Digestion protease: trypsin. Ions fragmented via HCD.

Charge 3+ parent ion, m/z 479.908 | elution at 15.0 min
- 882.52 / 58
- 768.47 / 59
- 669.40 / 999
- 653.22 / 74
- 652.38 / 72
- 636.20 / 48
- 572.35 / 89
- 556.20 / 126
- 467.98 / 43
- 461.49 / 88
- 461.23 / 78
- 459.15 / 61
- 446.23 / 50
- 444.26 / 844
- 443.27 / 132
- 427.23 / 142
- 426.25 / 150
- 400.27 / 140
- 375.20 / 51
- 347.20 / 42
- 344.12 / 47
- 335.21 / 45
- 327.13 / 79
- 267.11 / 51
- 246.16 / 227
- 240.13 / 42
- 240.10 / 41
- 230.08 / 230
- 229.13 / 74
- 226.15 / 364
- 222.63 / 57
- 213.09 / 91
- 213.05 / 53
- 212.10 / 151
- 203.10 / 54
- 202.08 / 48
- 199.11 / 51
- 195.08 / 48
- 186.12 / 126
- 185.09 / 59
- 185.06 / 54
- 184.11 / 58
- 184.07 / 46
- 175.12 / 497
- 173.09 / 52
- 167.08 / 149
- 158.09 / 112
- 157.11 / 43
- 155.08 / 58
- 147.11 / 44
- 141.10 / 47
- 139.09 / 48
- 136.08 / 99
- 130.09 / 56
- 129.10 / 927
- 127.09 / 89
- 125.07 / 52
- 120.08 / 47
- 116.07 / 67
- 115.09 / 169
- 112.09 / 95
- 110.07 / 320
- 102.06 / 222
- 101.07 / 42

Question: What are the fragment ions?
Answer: 175.12 -> y1, 246.16 -> y2, 347.20 -> y3, 444.26 -> y4, 222.63 -> y4^2+, 572.35 -> y5, 669.40 -> y6, 335.21 -> y6^2+, 768.47 -> y7, 212.10 -> b2, 327.13 -> b3, 556.20 -> b5, 157.11 -> y1-H2O, 158.09 -> y1-NH3, 229.13 -> y2-NH3, 426.25 -> y4-H2O, 427.23 -> y4-NH3, 652.38 -> y6-NH3, 195.08 -> b2-NH3, 653.22 -> b6-NH3, 184.11 -> a2, 155.08 -> int TA-H2O, 173.09 -> int TA, 199.11 -> int PT, 202.08 -> int ND-CO, 226.15 -> int PK, 230.08 -> int ND, 344.12 -> int NDN, 459.15 -> int NDND, 112.09 -> imm R-NH3

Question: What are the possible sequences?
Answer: PNDNDNVPKPTAR
Assignment confidence: 99%

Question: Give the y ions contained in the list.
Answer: y1, y2, y3, y4, y5, y6 and y7.

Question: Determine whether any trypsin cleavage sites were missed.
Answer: None present.

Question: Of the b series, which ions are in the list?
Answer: b2, b3 and b5.